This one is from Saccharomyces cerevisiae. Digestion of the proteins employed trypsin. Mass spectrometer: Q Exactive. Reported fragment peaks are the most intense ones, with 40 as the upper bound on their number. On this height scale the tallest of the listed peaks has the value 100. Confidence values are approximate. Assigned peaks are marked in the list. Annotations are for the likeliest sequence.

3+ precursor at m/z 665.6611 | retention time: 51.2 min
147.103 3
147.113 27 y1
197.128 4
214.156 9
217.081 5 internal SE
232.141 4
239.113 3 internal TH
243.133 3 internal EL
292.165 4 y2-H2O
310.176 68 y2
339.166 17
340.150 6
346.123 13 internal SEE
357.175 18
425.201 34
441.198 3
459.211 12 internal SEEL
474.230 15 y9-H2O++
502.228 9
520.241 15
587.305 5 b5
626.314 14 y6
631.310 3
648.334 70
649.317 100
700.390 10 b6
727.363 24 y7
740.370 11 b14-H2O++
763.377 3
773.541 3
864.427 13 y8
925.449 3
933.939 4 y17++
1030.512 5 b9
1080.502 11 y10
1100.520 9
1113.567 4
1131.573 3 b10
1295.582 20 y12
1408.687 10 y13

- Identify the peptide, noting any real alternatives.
  KSEELISQDTHTGASTYK, 99%

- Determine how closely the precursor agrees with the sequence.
  We calculate m/z 665.6604, so the error is +1.1 ppm.